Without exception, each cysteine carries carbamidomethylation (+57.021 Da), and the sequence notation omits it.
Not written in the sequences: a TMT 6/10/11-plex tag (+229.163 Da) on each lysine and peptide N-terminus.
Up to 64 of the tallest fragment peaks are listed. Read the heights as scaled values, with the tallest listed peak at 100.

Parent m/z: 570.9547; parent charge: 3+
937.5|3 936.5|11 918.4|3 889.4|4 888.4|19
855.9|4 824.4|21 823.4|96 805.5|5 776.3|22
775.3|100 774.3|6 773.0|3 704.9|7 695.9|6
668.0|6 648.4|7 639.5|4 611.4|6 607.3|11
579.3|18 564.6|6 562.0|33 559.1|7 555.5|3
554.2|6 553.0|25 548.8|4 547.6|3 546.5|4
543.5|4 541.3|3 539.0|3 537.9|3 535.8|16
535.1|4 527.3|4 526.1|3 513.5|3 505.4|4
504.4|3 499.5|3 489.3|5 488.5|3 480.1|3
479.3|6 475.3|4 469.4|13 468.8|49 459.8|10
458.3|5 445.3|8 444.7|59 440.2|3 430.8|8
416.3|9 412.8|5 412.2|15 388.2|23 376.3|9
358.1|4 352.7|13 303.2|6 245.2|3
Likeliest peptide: DFDPAIN[Deamidated]EYIQR
Match probability: 95%
Mods: deamidation on N7
Chemical formula: C74[13C]4H116N17[15N]O25
Precursor mass error: -2.4 ppm
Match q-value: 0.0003
Protein: Fructose-1,6-bisphosphatase 1 (Fbp1, P19112)
Protein positions: 219-230
Protein's organism: Rattus norvegicus
Measured neutral mass: 1709.842 Da
Order not fixed by the main ion series: D1-D3, N7-E8, Q11-R12
Annotation:
ion	m/z
b5	775.3
y6	823.4
b6++	444.7
y7++	468.8
y9++	553.0
b5++	388.2
b5 isotope	776.3
y6 isotope	824.4
b6	888.4
y4	579.3
y6++	412.2
b4++	352.7
y7	936.5
b3	607.3
y7-H2O++	459.8
y3	416.3
y2	303.2
b6 isotope	889.4
y8++	504.4
y7 isotope	937.5

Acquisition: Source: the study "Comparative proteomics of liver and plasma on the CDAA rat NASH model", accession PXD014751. The material is from Rattus norvegicus. Protein cleavage by trypsin. Spectra from Orbitrap Fusion Lumos, fragmentation method CID. Low-resolution MS/MS; allow 0.5 m/z on fragment masses.